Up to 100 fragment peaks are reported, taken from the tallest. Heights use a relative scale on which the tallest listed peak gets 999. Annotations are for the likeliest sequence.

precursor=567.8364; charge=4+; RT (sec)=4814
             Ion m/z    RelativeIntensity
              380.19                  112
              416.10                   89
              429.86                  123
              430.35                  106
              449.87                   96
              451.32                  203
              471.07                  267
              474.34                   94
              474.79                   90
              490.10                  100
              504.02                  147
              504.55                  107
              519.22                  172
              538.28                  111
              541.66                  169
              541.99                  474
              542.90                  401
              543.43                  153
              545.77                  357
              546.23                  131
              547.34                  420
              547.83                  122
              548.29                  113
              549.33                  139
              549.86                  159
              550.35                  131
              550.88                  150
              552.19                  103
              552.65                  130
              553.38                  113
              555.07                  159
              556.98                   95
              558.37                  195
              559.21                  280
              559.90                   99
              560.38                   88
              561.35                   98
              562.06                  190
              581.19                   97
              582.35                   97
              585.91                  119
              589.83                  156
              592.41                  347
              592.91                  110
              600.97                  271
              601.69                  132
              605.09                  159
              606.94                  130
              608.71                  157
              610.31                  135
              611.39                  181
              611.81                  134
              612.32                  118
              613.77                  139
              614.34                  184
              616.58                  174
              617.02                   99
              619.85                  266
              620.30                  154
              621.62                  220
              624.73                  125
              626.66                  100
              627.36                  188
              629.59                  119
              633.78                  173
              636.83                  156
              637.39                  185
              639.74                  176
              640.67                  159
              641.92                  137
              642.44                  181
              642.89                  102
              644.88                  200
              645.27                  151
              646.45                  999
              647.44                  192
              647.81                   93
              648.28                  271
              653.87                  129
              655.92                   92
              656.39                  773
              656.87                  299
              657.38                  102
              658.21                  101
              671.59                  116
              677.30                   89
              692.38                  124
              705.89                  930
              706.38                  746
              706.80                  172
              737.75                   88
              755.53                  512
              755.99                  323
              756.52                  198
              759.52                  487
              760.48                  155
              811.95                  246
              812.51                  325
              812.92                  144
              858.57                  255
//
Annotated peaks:
y3 451.32
y5 677.30
y9++ 592.41
y10++ 656.39
y11++ 705.89
y12++ 755.53
y13++ 811.95
y13+++ 541.99
b2 547.34
b3 646.45
b4 759.52
b5 858.57
b3 iso1 647.44
b4 iso1 760.48
Candidate peptides:
- (+304.21)-ELVLVVQVHNRPEYLR (0.99)
Modifications: a TMTpro tag on the N-terminus
Precursor mass error: +4.0 ppm
Intensity explained: 30%
Bonds covered: 8 of 15
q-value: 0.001
Protein match: Alpha-1,6-mannosyl-glycoprotein 2-beta-N-acetylglucosaminyltransferase (MGAT2, G7MXP7)
Organism: Macaca mulatta
Neutral mass: 2267.316 Da
Residues whose order the peaks leave open: E1-L2, V8-R11, P12-E13, Y14-R16

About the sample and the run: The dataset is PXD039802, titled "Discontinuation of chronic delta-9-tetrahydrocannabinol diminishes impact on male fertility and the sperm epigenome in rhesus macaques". The biological material was derived from Macaca mulatta. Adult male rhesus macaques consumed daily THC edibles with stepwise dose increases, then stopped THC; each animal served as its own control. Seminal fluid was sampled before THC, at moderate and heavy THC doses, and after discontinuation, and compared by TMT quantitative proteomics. Sample conditions: run type: fraction series; material: seminal fluid; mixed conditions: pre-THC, moderate THC, heavy THC and post-discontinuation samples plus pooled reference. Cleaved with trypsin. The measurements were made on Orbitrap Fusion. The fragment scans are low resolution (about ±0.5 m/z).